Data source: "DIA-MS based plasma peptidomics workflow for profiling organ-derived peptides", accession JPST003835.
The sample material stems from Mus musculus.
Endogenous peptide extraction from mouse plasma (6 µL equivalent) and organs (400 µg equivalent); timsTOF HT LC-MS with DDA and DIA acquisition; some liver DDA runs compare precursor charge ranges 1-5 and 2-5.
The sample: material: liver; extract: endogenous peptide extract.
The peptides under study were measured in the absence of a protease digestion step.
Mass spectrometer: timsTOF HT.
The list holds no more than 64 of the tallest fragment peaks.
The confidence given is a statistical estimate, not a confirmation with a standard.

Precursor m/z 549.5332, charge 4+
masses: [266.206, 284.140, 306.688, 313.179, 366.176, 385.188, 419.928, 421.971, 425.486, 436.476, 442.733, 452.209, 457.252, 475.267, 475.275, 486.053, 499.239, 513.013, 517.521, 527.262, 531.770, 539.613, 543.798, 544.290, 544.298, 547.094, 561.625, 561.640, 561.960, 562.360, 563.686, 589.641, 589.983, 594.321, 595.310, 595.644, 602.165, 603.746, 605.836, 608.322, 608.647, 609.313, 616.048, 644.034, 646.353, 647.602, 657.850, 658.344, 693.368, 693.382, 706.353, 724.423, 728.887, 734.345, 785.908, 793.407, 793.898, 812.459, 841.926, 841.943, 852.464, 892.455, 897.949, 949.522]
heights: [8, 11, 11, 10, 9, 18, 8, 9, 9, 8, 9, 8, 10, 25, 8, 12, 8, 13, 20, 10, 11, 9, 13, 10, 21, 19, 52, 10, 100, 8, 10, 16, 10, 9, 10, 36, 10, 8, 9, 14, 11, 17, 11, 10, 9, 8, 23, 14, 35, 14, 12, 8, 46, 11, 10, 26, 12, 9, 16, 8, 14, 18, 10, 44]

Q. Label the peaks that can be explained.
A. [(366.176, "internal-VEH"), (385.188, "internal-PWT"), (475.267, "y8++"), (531.770, "y19++++"), (543.798, "y9++"), (561.625, "y15+++"), (561.960, "y15+++ iso1"), (595.310, "y16+++"), (608.322, "y10++"), (657.850, "y11++"), (693.368, "y12++"), (728.887, "y13++"), (793.407, "y14++"), (841.926, "y15++"), (852.464, "y7"), (892.455, "y16++"), (949.522, "y8")]

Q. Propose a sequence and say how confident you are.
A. AGPWTPEAAVEHPEAVRQLH
Confidence in the match: 99%
Also possible: nothing close